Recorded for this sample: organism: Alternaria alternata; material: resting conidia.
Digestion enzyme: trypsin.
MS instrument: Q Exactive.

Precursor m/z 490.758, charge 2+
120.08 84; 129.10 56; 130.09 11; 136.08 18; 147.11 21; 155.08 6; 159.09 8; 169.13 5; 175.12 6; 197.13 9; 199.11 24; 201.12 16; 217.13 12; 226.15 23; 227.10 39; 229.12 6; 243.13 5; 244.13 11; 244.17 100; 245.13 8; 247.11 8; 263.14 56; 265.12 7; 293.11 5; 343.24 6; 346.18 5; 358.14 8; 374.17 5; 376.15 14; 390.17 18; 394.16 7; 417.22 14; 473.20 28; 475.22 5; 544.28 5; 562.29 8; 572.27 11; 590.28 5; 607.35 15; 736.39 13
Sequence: FPEYTVPK - firm
Molecular formula: C48H69N9O13
Calculated mass: 979.5015 Da
Source protein: 40S ribosomal protein S26 (AA0117_g938, A0A177DZ19)
Protein positions: 59-66
Measured neutral mass: 979.501 Da
Residues the ladder does not order: Y4-T5
Assigned peaks:
147.11 → y1
244.17 → y2
343.24 → y3
607.35 → y5
736.39 → y6
417.22 → y7 2+
245.13 → b2
374.17 → b3
129.10 → y1-H2O
130.09 → y1-NH3
226.15 → y2-H2O
217.13 → a2
346.18 → a3
169.13 → int(VP-CO)
197.13 → int(VP)
199.11 → int(PE-CO)
201.12 → int(TV)
227.10 → int(PE)
247.11 → int(YT-H2O)
265.12 → int(YT)
293.11 → int(EY)
376.15 → int(EYT-H2O)
390.17 → int(PEY)
394.16 → int(EYT)
590.28 → int(PEYTV)
120.08 → Imm-F
136.08 → Imm-Y